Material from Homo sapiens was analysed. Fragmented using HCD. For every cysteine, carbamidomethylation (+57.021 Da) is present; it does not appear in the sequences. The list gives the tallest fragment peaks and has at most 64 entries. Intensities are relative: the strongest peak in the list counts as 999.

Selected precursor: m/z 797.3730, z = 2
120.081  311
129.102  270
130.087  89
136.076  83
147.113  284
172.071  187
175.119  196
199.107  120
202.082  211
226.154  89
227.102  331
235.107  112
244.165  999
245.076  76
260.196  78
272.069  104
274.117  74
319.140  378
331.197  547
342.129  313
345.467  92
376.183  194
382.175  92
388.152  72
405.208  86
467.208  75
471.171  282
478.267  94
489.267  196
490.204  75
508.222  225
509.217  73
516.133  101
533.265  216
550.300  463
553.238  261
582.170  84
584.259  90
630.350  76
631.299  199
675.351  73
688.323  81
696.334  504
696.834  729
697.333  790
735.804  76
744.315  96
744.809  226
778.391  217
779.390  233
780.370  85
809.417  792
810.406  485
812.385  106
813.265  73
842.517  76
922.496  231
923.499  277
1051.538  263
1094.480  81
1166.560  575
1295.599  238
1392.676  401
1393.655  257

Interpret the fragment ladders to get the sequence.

Precursor (2+) at m/z 797.3730: neutral mass 1592.731 Da.

y ladder from the C-terminus, baseline water + proton = 19.018:
y1 175.119: +156.101 = R
y3 405.208: +230.089 = a gap, perhaps E + T, or M + V
y4 533.265: +128.057 = Q
y5 696.334: +163.069 = Y
y6 809.417: +113.083 = L/I
y7 922.496: +113.079 = L/I
y8 1051.538: +129.042 = tentatively E
y9 1166.560: +115.022 = D
y10 1295.599: +129.039 = E
Interval from the last y ion to the full peptide (MH+): 298.14 = residues not identified by this step

Sequence with mass gaps: <298.14>ED<129.042>LLYQ<230.089>R. Leu and Ile weigh the same, so both are written L.

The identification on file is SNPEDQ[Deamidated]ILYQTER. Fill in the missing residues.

Gap 298.14 -> SNP (298.128)
Gap 129.042 -> Q[Deamidated] (129.043)
Gap 230.089 -> TE (230.090)
Whole peptide: calculated 1592.732 Da, measured 1592.731.

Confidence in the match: confident
Interpreted peaks: 136.076 -> immonium Y; 175.119 -> y1; 202.082 -> b2; 342.129 -> int PED; 405.208 -> y3; 471.171 -> int PEDQ[Deamidated]; 533.265 -> y4; 688.323 -> y11-NH3²⁺; 696.334 -> y5; 696.834 -> y11²⁺; 697.333 -> int PEDQ[Deamidated]IL; 809.417 -> y6; 922.496 -> y7; 1051.538 -> y8; 1166.560 -> y9; 1295.599 -> y10